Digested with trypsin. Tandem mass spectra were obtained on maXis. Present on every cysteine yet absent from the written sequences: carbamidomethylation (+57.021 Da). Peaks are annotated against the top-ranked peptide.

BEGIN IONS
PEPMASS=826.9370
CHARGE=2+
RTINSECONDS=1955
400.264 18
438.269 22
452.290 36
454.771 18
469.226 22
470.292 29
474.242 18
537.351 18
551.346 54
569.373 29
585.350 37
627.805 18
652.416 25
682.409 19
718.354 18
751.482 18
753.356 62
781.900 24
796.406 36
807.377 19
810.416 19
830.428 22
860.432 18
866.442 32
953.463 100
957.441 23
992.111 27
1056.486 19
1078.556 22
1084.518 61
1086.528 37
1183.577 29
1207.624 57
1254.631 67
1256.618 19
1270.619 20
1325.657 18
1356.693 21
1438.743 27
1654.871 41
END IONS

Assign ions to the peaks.
753.356 y6; 866.442 y7; 953.463 y8; 1084.518 y9; 1183.577 y10; 1254.631 y11; 627.805 y11^2+; 1325.657 y12; 1438.743 y13; 470.292 b5; 569.373 b6; 452.290 b5-18; 551.346 b6-18; 682.409 b7-18

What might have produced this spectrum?
TLLAAVMSLPEEHNK (prob. 99%)

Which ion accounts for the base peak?
The peak at m/z 953.463 is y8: the last 8 residues (SLPEEHNK), charge 1+.